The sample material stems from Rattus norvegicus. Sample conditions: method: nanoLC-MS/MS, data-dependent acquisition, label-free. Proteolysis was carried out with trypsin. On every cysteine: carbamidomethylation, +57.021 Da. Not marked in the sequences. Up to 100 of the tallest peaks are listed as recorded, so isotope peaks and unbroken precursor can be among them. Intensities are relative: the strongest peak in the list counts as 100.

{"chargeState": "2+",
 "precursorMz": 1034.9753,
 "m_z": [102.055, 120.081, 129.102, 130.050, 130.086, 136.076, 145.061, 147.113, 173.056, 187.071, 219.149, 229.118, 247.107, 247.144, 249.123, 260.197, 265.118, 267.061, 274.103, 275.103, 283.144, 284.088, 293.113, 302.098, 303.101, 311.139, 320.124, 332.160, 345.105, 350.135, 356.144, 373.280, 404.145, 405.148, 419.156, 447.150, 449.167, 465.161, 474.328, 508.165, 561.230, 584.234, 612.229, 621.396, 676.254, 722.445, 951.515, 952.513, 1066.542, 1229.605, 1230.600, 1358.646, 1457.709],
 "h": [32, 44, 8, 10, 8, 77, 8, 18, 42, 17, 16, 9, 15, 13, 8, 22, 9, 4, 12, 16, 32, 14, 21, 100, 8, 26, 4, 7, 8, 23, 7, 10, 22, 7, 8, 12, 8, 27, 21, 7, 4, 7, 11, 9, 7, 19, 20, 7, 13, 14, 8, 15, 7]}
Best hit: DGEYFVEYDGGN(deam)TFTILK, 0.95
Modified residues: deamidation on N12; Formula: C95H133N19O33; Theoretical neutral mass: 2067.9313 Da; Error: +2.3 ppm; Bond coverage: 14 of 17; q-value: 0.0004; Order not shown by the fragments: D1-G2, G10-N12
Matched peaks: 102.06 (imm. E), 120.08 (imm. F), 129.10 (y1-18), 130.09 (y1-17), 136.08 (imm. Y), 145.06 (a2), 147.11 (y1), 173.06 (b2), 187.07 (int(GE)), 219.15 (int(FV-28)), 229.12 (int(VE)), 247.14 (int(FV)), 249.12 (int(TF)), 260.20 (y2), 265.12 (int(EY-28)), 274.10 (a3), 275.10 (int(EY-18)), 283.14 (int(YF-28)), 284.09 (b3-18), 293.11 (int(EY)), 302.10 (b3), 303.10 (b3 isotope), 311.14 (int(YF)), 345.11 (int(DGGN(deam))), 350.14 (int(GEY)), 373.28 (y3), 447.15 (b4-18), 465.16 (b4), 474.33 (y4), 584.23 (a5), 612.23 (b5), 621.40 (y5), 722.45 (y6), 951.52 (y9), 952.51 (y9 isotope), 1066.54 (y10), 1229.61 (y11), 1230.60 (y11 isotope), 1358.65 (y12), 1457.71 (y13)